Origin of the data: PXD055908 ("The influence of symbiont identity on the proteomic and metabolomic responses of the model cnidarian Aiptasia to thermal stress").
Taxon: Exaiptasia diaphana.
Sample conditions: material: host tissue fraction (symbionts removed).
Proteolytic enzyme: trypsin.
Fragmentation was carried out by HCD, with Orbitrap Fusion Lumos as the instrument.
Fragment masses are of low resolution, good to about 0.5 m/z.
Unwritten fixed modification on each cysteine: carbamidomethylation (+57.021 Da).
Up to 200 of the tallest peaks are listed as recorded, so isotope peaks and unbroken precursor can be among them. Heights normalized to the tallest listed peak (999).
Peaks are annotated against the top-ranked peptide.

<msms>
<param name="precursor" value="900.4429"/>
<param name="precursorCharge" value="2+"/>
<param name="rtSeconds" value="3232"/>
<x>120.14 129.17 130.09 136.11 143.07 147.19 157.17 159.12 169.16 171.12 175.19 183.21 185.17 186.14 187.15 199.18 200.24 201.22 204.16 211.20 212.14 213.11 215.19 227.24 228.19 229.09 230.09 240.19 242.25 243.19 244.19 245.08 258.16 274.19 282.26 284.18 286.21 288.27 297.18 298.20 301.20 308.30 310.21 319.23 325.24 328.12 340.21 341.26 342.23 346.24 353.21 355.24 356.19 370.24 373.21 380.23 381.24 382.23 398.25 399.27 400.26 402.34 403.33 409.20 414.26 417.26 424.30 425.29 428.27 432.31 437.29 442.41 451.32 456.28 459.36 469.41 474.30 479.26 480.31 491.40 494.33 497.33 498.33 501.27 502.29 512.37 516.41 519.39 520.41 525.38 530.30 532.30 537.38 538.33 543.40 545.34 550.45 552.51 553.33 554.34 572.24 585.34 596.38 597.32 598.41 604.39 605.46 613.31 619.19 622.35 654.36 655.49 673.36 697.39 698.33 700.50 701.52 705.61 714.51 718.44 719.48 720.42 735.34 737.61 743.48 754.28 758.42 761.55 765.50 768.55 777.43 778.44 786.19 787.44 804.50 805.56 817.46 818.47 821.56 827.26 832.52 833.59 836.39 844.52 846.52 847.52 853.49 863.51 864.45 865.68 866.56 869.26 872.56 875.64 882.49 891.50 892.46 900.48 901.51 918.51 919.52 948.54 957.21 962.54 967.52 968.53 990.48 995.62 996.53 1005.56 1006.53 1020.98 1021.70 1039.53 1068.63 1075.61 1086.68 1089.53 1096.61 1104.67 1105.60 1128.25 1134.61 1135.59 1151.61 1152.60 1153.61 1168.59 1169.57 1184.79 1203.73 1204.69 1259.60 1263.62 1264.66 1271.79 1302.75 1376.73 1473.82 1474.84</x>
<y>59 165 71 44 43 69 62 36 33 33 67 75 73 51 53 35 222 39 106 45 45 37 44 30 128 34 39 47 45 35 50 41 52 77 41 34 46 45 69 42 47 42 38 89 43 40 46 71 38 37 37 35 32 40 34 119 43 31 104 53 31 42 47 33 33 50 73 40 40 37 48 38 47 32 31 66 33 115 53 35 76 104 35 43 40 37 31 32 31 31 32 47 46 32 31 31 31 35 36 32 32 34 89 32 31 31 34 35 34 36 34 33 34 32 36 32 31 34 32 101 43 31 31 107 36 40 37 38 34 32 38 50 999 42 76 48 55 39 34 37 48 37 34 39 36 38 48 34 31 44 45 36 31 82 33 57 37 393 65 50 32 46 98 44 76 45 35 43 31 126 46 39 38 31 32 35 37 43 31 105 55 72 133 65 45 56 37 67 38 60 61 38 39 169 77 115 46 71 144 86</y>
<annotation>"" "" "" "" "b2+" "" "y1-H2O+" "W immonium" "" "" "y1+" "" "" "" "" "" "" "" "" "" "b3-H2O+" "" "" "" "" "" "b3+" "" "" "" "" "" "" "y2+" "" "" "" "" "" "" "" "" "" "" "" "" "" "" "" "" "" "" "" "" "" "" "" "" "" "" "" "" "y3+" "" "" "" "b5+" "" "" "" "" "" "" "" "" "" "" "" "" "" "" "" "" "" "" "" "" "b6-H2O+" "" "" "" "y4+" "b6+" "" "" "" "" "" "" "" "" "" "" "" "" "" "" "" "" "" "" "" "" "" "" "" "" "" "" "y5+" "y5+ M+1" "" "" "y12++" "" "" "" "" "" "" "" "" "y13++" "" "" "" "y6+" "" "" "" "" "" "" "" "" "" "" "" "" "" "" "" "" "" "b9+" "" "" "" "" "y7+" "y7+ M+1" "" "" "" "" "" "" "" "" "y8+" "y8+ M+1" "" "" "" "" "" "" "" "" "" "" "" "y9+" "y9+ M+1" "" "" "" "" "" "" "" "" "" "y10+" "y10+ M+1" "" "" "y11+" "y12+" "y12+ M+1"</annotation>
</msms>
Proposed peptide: AASPPIEESTVWEEVR (near certain)
Formula: C79H122N20O28
Calculated mass: 1798.8737 Da
Mass error: -1.4 ppm
Backbone bonds with an ion: 14 of 15
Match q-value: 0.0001
Order not fixed by the main ion series: none